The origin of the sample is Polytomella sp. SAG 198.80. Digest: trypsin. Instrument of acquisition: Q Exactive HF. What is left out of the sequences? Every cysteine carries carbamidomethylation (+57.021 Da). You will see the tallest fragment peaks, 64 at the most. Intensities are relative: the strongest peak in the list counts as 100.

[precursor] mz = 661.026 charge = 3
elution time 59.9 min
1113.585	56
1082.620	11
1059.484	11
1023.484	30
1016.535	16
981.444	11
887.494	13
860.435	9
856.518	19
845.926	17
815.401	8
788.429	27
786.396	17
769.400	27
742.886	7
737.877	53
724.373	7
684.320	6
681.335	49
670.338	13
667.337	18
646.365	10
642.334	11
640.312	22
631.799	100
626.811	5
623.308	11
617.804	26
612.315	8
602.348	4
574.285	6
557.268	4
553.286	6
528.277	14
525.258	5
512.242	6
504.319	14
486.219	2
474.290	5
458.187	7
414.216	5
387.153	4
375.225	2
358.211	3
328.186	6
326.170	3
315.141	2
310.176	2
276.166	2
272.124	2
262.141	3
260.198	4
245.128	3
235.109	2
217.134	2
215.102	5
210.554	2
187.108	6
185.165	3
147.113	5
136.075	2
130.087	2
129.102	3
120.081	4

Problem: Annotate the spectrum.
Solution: 147.113 y1 +K | 262.141 y2 +D | 375.225 y3 +L | 474.290 y4 +V | 602.348 y5 +Q | 788.429 y6 +W | 887.494 y7 +V | 1016.535 y8 +E | 1113.585 y9 +P | 670.338 b7 | 769.400 b8 +V | 129.102 y1-18 | 130.087 y1-17 | 185.165 a2 | 272.124 internal DGV | 326.170 internal VPE | 328.186 internal VLD | 387.153 internal DGVD

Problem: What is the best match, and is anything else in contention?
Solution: {"IVADGVDVVPEVWQVLDK": 0.98}

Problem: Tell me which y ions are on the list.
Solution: y1, y2, y3, y4, y5, y6, y7, y8 and y9.